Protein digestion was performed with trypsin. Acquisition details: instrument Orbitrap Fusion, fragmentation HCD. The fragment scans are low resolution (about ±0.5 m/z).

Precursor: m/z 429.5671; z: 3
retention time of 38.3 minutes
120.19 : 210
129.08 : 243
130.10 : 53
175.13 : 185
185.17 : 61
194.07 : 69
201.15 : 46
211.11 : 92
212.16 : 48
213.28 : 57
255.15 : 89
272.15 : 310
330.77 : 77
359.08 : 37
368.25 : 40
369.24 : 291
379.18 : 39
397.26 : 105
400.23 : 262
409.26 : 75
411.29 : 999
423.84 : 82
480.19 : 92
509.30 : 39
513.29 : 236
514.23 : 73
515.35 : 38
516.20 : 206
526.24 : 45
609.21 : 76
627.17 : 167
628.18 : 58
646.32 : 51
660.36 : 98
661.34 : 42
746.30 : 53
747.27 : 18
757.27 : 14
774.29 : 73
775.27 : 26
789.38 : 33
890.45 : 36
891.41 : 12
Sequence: KAGQLESGFPRP, 99%
Molecular formula: C57H91N17O17
Calculated mass: 1285.6779 Da
Precursor mass error: +1.2 ppm
Matched intensity: 34%
Bond coverage: 5 of 11
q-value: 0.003
Organism: Mus musculus
Neutral mass: 1285.679 Da
Order taken from the database: K1-G3, Q4-L5, S7-F9, R11-P12
Labelled peaks: [(272.15, "y2"), (369.24, "y3"), (129.08, "b3++"), (516.20, "y4 or y9++"), (660.36, "y6"), (480.19, "b5-H2O"), (255.15, "y2-NH3"), (423.84, "precursor-H2O+++"), (330.77, "y6++"), (185.17, "y3++"), (661.34, "y6 isotope"), (368.25, "b4-NH3"), (789.38, "y7")]